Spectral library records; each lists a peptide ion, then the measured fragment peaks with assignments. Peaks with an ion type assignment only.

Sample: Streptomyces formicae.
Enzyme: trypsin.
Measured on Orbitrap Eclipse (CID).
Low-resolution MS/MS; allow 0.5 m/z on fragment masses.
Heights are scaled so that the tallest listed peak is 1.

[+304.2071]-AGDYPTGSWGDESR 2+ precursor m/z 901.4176
-----
376.27|0.058 <b1>
391.12|0.083 <y3>
548.28|0.620 <b3>
563.24|0.034 <y5>
711.38|0.186 <b4>
712.31|0.011 <b4 M+1>
749.37|0.028 <y6>
780.31|0.024 <a5>
836.29|0.022 <y7>
892.37|0.101 <p-H2O++>
994.40|0.026 <y9>
1053.55|0.038 <b8>
1091.43|0.238 <y10>
1221.51|0.027 <b9-H2O>
1236.48|0.070 <y11-H2O>
1237.39|0.017 <y11-H2O M+1>
1239.58|0.043 <b9>
1254.54|1.000 <y11>
1296.68|0.024 <b10>
1351.60|0.034 <y12-H2O>
1369.64|0.026 <y12>
1411.63|0.203 <b11>
1412.58|0.025 <b11 M+1>
1426.57|0.128 <y13>
1427.58|0.028 <y13 M+1>
1540.62|0.096 <b12>
1627.62|0.022 <b13>
-----
Conf.: confident, 99%

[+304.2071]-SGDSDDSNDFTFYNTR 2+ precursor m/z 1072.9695
-----
553.22|0.030 <y4>
564.26|0.199 <b3>
700.42|0.062 <y5>
766.35|0.281 <b5>
784.27|0.066 <y6-NH3>
801.41|0.062 <y6>
863.33|0.033 <b6-H2O>
881.41|0.725 <b6>
882.24|0.064 <b6 M+1>
930.40|0.022 <y7-H2O>
948.41|0.325 <y7>
968.35|0.024 <b7>
1046.44|0.030 <y8-NH3>
1177.46|0.032 <y9>
1197.44|0.304 <b9>
1198.44|0.036 <b9 M+1>
1264.53|1.000 <y10>
1265.44|0.192 <y10 M+1>
1344.44|0.074 <b10>
1345.45|0.024 <b10 M+1>
1361.56|0.053 <y11-H2O>
1362.53|0.087 <y11-NH3>
1379.57|0.446 <y11>
1380.56|0.077 <y11 M+1>
1427.54|0.034 <b11-H2O>
1445.60|0.075 <b11>
1476.51|0.035 <y12-H2O>
1574.65|0.038 <b12-H2O>
1581.58|0.343 <y13>
1582.65|0.068 <y13 M+1>
1592.60|0.030 <b12>
-----
Conf.: confident, 99%

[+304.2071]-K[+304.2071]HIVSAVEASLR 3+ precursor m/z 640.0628
-----
369.21|0.309 <b1++>
437.82|0.601 <b2++>
446.26|0.418 <y4>
494.32|1.000 <b3++>
543.85|0.714 <b4++>
575.33|0.116 <y5>
582.30|0.415 <b11+++ or y11-H2O++>
613.97|0.632 <b6-H2O++>
622.83|0.280 <b6++>
674.28|0.121 <y6>
737.02|0.771 <b8++>
737.56|0.289 <b1>
738.41|0.068 <b1 M+1>
745.37|0.104 <y7>
832.47|0.579 <y8>
833.48|0.163 <y8 M+1>
931.54|0.904 <y9>
932.48|0.315 <y9 M+1>
1044.56|0.273 <y10>
1045.59|0.138 <y10 M+1>
1181.62|0.201 <y11>
1182.66|0.137 <y11 M+1>
-----
Conf.: confident, 99%

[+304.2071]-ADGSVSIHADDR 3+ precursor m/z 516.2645
-----
175.07|0.073 <y1>
290.11|0.349 <y2>
307.10|0.174 <y5++>
363.64|0.030 <y6++>
402.20|0.150 <b6-H2O++>
405.16|0.049 <y3>
407.21|0.106 <y7++>
456.68|0.030 <y8++>
476.18|0.219 <y4>
491.25|0.074 <b2>
528.81|0.052 <y10++>
536.28|0.163 <b8++>
548.22|0.029 <b3>
571.80|0.075 <b9++>
613.23|0.318 <y5>
617.35|0.056 <b4-H2O>
629.48|1.000 <b10++>
635.29|0.114 <b4>
686.77|0.119 <b11++>
726.25|0.048 <y6>
734.39|0.108 <b5>
735.24|0.015 <b5 M+1>
803.45|0.099 <b6-H2O>
804.38|0.014 <b6-H2O M+1>
813.39|0.090 <y7>
814.34|0.020 <y7 M+1>
821.44|0.082 <b6>
822.48|0.019 <b6 M+1>
916.51|0.041 <b7-H2O>
917.51|0.011 <b7-H2O M+1>
934.54|0.100 <b7>
935.48|0.022 <b7 M+1>
-----
Conf.: confident, 99%

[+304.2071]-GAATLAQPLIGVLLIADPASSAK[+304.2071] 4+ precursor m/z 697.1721
-----
433.25|0.087 <b2 or y1-H2O>
451.32|1.000 <y1>
452.28|0.312 <y1 M+1>
490.21|0.474 <y7++>
522.34|0.434 <y2>
523.30|0.100 <y2 M+1>
582.31|0.348 <y9++>
587.36|0.052 <b4-H2O>
605.36|0.106 <b4>
609.35|0.229 <y3>
610.40|0.080 <y3 M+1>
649.33|0.153 <b11++>
718.50|0.056 <b5>
755.47|0.209 <b13++>
773.88|0.466 <y13++>
789.40|0.061 <b6>
812.00|0.267 <b14++>
864.52|0.065 <y6>
869.04|0.699 <b15++>
904.08|0.467 <b16++>
917.44|0.314 <b7>
918.47|0.186 <b7 M+1>
935.52|0.357 <y16++>
1141.65|0.045 <y20++>
-----
Conf.: confident, 99%